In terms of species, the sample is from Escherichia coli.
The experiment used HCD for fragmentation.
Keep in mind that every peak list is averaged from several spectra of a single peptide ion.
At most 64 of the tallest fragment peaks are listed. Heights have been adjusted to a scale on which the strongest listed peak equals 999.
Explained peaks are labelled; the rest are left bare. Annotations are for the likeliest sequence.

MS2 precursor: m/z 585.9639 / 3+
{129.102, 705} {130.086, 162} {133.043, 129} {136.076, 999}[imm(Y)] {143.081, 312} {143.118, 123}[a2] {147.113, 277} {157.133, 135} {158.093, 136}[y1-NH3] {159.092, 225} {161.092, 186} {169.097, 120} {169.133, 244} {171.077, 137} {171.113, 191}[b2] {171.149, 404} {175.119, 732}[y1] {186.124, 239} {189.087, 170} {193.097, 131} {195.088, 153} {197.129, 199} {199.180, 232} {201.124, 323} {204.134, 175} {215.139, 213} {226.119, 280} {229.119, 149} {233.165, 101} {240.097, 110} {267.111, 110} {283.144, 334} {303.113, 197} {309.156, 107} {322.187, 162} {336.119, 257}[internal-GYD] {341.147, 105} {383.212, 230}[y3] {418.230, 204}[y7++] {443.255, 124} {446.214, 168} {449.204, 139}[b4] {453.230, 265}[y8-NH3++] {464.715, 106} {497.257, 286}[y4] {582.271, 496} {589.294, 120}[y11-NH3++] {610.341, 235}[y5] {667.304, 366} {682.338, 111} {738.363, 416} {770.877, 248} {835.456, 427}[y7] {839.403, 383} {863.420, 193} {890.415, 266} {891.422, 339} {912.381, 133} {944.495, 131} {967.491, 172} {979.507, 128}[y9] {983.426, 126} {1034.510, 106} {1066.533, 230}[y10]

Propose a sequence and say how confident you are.
LGYDLQSGSPQLNAHR
How sure: very high

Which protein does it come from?
Nitrate/nitrite sensor protein NarQ (narQ, P27896), residues 56 to 71.

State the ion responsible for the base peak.
The ion imm(Y) accounts for m/z 136.076: the immonium ion of tyrosine.